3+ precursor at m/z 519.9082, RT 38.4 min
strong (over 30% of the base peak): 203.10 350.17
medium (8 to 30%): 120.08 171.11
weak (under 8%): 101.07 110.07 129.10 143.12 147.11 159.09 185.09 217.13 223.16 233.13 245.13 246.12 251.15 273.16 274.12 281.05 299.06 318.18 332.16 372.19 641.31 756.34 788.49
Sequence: GASWIDTADGSANHR
Assignment confidence: possible, 60%
Alternative assignments: anything else (possible, 40%)
Precursor neutral mass: 1556.703 Da
Assignments:
- 101.07: a2
- 110.07: imm H
- 159.09: imm W
- 641.31: y6
- 756.34: y7

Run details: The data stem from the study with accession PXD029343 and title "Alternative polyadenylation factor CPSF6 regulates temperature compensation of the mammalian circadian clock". The sample was prepared from Homo sapiens. The sample: strain: U-2 OS; material: cells. Proteins were digested with trypsin. MS/MS on Q Exactive HF, fragmentation by HCD.